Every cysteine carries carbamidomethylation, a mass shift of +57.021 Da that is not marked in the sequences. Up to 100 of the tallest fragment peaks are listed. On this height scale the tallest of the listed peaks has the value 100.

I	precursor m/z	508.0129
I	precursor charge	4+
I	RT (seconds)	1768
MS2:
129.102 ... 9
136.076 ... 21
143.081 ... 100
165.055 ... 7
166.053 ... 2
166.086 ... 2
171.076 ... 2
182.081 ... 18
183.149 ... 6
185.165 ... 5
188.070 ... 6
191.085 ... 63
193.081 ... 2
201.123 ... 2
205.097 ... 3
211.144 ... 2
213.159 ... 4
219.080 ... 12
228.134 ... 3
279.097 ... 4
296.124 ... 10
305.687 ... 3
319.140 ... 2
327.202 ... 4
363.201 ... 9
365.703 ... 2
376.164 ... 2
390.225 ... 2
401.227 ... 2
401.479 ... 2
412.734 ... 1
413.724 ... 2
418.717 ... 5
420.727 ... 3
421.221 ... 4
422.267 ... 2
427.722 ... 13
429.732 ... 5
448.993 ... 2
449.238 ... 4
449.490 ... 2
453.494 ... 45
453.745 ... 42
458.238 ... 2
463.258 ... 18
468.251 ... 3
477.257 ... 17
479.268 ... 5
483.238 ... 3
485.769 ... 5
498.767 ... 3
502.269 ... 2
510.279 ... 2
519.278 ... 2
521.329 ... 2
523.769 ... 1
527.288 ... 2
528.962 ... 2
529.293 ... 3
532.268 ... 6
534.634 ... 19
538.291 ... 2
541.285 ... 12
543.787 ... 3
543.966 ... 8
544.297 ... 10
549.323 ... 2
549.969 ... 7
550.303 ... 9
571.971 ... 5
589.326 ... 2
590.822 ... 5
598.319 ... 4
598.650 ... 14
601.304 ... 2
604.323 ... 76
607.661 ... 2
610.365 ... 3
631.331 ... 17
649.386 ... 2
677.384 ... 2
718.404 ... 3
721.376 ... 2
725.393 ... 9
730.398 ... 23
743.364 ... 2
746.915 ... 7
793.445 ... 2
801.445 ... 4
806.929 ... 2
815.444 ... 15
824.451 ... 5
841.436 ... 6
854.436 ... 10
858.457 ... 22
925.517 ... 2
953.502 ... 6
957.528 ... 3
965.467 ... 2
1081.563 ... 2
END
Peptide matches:
#1 SMPIRKDDEVQVVRGHY: very strong, 99%
Mods: none | Molecular formula: C87H141N27O27S | Share of listed intensity explained: 47% | Bonds covered: 11 of 16 | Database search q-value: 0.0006 | Measured neutral mass: 2028.022 Da | Cleavage: one end was not made by the enzyme | Residues the ladder does not order: S1-M2, I4-D7, V13-R14
Fragment ions: 136.08 is immonium Y | 182.08 is y1 | 191.09 is a2 | 219.08 is b2 | 319.14 is y2 | 327.20 is internal-VQV | 365.70 is y6(2+) | 376.16 is y3 | 421.22 is y7-NH3(2+) | 429.73 is y7(2+) | 453.49 is y15(4+) | 453.75 is y15(4+) 13C | 479.27 is y8(2+) | 543.79 is y9(2+) | 571.97 is y14(3+) | 601.30 is y10(2+) | 604.32 is y15(3+) | 610.37 is internal-PIRKD | 631.33 is y5 | 725.39 is internal-PIRKDD | 730.40 is y6 | 841.44 is y7-NH3 | 858.46 is y7 | 957.53 is y8

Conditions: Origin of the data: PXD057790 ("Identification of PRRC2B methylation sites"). In terms of species, the sample is from Homo sapiens. Conditions of this sample: strain: HEK 293T; extract: chymotrypsin digest. The proteins had been digested by chymotrypsin. Acquisition: HCD on Q Exactive.